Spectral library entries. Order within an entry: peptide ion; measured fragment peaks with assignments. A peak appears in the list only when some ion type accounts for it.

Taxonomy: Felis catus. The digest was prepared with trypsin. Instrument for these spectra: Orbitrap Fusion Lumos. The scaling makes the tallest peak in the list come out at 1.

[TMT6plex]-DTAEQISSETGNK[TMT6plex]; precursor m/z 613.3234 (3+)
pic 774.381 / 1.000 b5
pic 646.323 / 0.470 b4
pic 547.339 / 0.424 y3
pic 517.281 / 0.329 b3
pic 648.386 / 0.318 y4
pic 230.169 / 0.232 tag ion
pic 490.317 / 0.179 y2
pic 376.275 / 0.179 y1
pic 887.464 / 0.165 b6
pic 864.459 / 0.161 y6
pic 951.491 / 0.146 y7
pic 746.386 / 0.111 a5
pic 777.428 / 0.095 y5
pic 974.498 / 0.088 b7
pic 446.244 / 0.065 b2
pic 102.054 / 0.061 Imm-E
pic 933.482 / 0.061 y7-18
pic 618.328 / 0.059 a4
pic 240.097 / 0.050 internal-EQ-18
pic 1043.518 / 0.049 b8-18
pic 101.070 / 0.048 Imm-Q
pic 846.449 / 0.048 y6-18
pic 759.418 / 0.044 y5-18
pic 530.312 / 0.040 y3-17
pic 217.081 / 0.032 internal-SE
pic 317.201 / 0.031 a1
pic 199.071 / 0.030 internal-SE-18
pic 489.287 / 0.029 a3
pic 345.196 / 0.027 b1
pic 956.484 / 0.025 b7-18
pic 258.107 / 0.024 internal-EQ
pic 189.086 / 0.024 internal-SE-28
pic 859.474 / 0.024 a6
pic 847.437 / 0.023 y6-17
pic 324.696 / 0.022 y4(2+)
pic 1064.579 / 0.021 y8
pic 631.359 / 0.020 y4-17
pic 318.129 / 0.020 internal-SET
pic 756.370 / 0.020 b5-18
pic 630.371 / 0.019 y4-18
pic 467.244 / 0.019 y7-18(2+)
Certainty: very high, 99%

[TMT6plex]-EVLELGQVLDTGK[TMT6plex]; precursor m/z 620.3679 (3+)
pic 376.275 / 1.000 y1
pic 230.169 / 0.319 tag ion
pic 700.406 / 0.195 b4
pic 649.371 / 0.142 y4
pic 998.568 / 0.125 b7
pic 534.344 / 0.094 y3
pic 762.453 / 0.076 y5
pic 813.487 / 0.071 b5
pic 433.296 / 0.068 y2
pic 870.510 / 0.054 b6
pic 571.364 / 0.040 b3
pic 186.086 / 0.036 internal-GQ
pic 101.070 / 0.023 Imm-Q
pic 631.359 / 0.023 y4-18
pic 744.442 / 0.022 y5-18
pic 458.280 / 0.020 b2
pic 299.171 / 0.019 internal-LGQ
pic 1097.640 / 0.019 b8
pic 359.211 / 0.018 b1
Certainty: very high, 99%